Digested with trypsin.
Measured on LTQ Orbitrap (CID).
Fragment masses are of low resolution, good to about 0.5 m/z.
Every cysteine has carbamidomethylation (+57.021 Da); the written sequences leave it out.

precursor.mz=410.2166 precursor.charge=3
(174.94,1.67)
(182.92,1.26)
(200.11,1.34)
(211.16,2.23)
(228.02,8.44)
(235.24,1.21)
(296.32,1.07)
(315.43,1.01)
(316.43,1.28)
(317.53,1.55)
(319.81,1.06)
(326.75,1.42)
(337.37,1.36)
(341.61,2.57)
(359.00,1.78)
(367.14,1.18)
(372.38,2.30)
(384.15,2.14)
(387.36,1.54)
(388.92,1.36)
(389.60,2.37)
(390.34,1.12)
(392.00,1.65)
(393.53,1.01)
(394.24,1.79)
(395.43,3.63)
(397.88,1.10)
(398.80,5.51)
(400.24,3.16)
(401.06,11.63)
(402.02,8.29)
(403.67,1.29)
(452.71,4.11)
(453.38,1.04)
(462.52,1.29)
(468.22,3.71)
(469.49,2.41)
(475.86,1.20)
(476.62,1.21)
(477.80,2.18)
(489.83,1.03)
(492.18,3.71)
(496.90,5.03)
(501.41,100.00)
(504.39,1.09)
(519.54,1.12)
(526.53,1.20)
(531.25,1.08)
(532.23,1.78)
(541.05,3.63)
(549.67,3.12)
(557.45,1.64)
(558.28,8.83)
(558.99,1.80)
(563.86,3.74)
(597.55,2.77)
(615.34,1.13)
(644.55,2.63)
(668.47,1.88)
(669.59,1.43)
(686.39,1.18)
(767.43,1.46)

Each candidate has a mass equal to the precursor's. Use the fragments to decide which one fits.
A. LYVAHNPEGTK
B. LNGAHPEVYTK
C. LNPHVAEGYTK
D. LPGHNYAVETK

Result: C, LNPHVAEGYTK. The matched b and y ions number 6 for A, 4 for B, 11 for C and 5 for D.

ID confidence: 99%
Peak identities: 211.16 b2-NH3, 228.02 b2, 384.15 y7(2+), 401.06 b8-H2O(2+), 452.71 y8(2+), 468.22 y4, 501.41 y9(2+), 558.28 y10(2+)